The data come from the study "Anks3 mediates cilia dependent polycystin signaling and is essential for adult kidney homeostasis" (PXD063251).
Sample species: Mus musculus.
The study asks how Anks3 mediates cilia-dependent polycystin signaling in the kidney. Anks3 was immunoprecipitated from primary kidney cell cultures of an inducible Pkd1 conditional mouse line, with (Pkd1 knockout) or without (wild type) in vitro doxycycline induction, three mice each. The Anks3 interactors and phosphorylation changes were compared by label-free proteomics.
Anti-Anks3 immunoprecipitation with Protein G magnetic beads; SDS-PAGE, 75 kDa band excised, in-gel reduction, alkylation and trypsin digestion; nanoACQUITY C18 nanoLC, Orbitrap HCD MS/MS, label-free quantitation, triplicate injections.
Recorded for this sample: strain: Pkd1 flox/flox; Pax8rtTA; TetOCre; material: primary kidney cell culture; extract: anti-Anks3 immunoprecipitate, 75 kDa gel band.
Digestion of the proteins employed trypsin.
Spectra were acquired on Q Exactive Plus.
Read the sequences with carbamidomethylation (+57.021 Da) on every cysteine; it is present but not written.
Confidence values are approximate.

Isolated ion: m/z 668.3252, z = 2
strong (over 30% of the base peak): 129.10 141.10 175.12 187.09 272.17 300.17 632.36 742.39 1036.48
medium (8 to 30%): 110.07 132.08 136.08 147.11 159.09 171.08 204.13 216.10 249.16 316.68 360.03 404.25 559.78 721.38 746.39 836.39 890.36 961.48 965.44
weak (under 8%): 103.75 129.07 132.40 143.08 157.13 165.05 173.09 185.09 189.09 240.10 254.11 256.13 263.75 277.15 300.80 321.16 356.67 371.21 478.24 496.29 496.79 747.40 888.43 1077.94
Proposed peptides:
* LWAEDSTEKEK (99%)
PTMs: none
Elemental formula: C58H90N14O22
Calculated monoisotopic mass: 1334.6354 Da
Backbone bonds with an ion: 6 of 10
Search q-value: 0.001
From protein: Protein phosphatase 1 regulatory subunit 12A (Ppp1r12a, Q9DBR7)
Position in protein: 613-623
Protein's organism: Mus musculus
Precursor neutral mass: 1334.636 Da
Peak assignments: {"147.11": "y1", "404.25": "y3", "721.38": "y6", "836.39": "y7", "965.44": "y8", "1036.48": "y9", "300.17": "b2", "371.21": "b3", "129.10": "y1-H2O", "272.17": "a2", "159.09": "immonium W"}